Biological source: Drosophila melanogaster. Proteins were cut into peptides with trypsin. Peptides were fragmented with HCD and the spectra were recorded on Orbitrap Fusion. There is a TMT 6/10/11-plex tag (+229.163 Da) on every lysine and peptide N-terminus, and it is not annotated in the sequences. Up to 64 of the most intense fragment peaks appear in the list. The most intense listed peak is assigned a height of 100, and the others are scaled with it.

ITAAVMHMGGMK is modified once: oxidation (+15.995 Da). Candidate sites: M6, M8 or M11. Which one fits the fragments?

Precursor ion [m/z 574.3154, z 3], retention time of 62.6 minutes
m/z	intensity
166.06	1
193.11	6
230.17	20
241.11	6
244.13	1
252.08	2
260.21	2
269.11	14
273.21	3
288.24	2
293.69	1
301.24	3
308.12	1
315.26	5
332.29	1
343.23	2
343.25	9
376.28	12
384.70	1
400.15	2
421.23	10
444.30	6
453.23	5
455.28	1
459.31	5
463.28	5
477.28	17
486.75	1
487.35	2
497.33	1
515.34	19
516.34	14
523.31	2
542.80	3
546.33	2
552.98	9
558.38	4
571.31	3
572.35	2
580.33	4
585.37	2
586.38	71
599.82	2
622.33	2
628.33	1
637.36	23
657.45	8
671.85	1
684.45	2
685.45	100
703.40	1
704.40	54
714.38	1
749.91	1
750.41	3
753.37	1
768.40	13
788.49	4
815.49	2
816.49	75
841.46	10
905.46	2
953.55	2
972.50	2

Result: site M11, ITAAVMHMGGM(ox)K. Localization to M11 is in line with b9^2 at 571.31, y3 at 580.33 and y4 at 637.36; localization to M8 is not. b7^2 at 477.28, y4 at 637.36 and b6 at 816.49 can be matched with the modification on M11, but not with it on M6.

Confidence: 99%
Annotated peaks:
mz,ion
376.28,y1
523.31,y2
580.33,y3
637.36,y4
768.40,y5
384.70,y5^2
905.46,y6
453.23,y6^2
343.25,b1
444.30,b2
515.34,b3
586.38,b4
685.45,b5
816.49,b6
953.55,b7
477.28,b7^2
542.80,b8^2
571.31,b9^2
599.82,b10^2
459.31,y2-CH4SO
516.34,y3-CH4SO
704.40,y5-CH4SO
841.46,y6-CH4SO
421.23,y6-CH4SO^2
972.50,y7-CH4SO
497.33,b3-H2O
315.26,a1
487.35,a3
558.38,a4
657.45,a5
788.49,a6
552.98,p-CH4SO^3
241.11,int(MH-CO)
244.13,int(TAA)
269.11,int(MH)
400.15,int(MHM)
230.17,whole tag